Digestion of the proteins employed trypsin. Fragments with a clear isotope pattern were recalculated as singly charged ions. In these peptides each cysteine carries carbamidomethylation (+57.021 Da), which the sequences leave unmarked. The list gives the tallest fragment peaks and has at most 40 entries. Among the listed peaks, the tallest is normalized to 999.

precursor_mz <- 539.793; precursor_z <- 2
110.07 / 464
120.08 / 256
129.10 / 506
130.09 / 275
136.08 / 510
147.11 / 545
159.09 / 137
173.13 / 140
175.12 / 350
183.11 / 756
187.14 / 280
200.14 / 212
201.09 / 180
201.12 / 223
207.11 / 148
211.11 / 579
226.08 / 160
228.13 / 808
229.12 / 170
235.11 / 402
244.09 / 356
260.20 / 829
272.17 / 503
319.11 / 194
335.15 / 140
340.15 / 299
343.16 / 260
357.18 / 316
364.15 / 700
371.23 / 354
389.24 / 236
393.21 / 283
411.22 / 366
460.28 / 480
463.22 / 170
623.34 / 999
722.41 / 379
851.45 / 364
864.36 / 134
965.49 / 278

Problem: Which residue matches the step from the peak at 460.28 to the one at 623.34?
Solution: Taking the difference yields 163.06, in agreement with tyrosine (Y), residue mass 163.06.

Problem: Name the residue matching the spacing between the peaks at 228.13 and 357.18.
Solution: The interval measures 129.05 and matches glutamate (E), residue mass 129.04.

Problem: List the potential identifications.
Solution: LNEVYAELK - near certain, 99%

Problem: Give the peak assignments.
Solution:
129.10	y1-18
130.09	y1-17
136.08	imm Y
147.11	y1
200.14	a2
201.09	AE internal
201.12	EV-28 internal
207.11	YA-28 internal
211.11	b2-17
226.08	NE-18 internal
228.13	b2
229.12	EV internal
235.11	YA internal
244.09	NE internal
260.20	y2
340.15	b3-17
343.16	NEV internal
357.18	b3
364.15	YAE internal
371.23	y3-18
389.24	y3
460.28	y4
463.22	EVYA internal
623.34	y5
722.41	y6
851.45	y7
965.49	y8